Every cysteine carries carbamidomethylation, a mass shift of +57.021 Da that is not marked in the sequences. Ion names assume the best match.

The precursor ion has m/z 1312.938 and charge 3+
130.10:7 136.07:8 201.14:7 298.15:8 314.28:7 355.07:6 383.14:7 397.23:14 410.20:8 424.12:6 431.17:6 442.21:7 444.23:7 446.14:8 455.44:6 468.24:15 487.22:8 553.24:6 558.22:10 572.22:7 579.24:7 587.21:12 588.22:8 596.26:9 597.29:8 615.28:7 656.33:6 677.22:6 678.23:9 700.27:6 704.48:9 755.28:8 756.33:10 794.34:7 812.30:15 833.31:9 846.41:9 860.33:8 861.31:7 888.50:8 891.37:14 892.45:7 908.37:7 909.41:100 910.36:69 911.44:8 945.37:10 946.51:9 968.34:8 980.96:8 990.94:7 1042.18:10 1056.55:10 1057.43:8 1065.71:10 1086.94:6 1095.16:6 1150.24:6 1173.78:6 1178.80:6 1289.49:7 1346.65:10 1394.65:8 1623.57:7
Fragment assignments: 130.10 = y1-NH3, 136.07 = immonium Y, 397.23 = y3, 455.44 = y9 2+, 468.24 = y4, 579.24 = y5-H2O, 587.21 = b5, 656.33 = b6-H2O, 677.22 = b13 2+, 755.28 = y7, 794.34 = y8-H2O, 812.30 = y8, 891.37 = y9-H2O, 909.41 = y9, 910.36 = y9 M+1, 945.37 = b9, 1086.94 = b22 2+, 1394.65 = y14
Best candidate: TKDLESTGLGFM[Oxidation]GM[Oxidation]GVSGGEEGALWGPSLMPGGTEASYK, probability 85%
Modifications: oxidation on M12 and oxidation on M14
Backbone bonds with an ion: 10 of 38
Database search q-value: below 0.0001
Observed mass: 3935.792 Da
Stretches of unproven order: T1-E5, S6-L9, G10-G13, M14-G22, A23-W25, G26-M30, G33-E35, S37-K39

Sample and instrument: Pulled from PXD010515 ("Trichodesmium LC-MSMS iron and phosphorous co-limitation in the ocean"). This one is from Trichodesmium erythraeum IMS101. enzyme=trypsin. The measurements were made on Orbitrap Fusion. The fragment scans are low resolution (about ±0.5 m/z).